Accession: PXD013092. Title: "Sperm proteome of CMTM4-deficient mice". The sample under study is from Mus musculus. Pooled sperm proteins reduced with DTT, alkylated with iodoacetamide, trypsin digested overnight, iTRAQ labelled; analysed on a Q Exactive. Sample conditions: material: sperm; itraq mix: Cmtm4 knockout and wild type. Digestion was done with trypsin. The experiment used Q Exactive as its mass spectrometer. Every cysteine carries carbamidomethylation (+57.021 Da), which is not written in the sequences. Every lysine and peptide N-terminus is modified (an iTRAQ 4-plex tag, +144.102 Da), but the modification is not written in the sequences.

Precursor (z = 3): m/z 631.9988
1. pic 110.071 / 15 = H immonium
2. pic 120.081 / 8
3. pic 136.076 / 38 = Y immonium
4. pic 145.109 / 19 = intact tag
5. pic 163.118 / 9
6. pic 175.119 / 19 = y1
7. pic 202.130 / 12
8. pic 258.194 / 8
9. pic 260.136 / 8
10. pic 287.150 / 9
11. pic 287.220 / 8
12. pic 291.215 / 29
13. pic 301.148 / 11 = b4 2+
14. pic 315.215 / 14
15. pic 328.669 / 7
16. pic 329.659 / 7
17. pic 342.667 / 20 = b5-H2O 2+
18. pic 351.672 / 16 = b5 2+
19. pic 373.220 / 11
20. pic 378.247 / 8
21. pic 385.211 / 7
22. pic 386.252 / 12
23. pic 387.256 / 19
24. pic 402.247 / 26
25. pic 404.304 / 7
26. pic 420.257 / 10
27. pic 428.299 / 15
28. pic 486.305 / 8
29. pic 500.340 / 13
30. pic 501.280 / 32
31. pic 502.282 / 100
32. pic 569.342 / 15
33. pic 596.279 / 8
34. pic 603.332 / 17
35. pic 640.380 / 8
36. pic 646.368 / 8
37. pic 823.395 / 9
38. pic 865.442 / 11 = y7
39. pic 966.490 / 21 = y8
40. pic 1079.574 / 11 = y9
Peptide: M[+15.9949]ATHTLITGLEEYVR
Match probability: 90%
Alternatives: nothing close
Monoisotopic mass: 1892.9788 Da | Mass error: -2.2 ppm | Matched intensity: 28% | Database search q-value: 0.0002 | Taxon: Mus musculus | Measured neutral mass: 1892.975 Da | Residues whose order the peaks leave open: M1-H4, G9-V14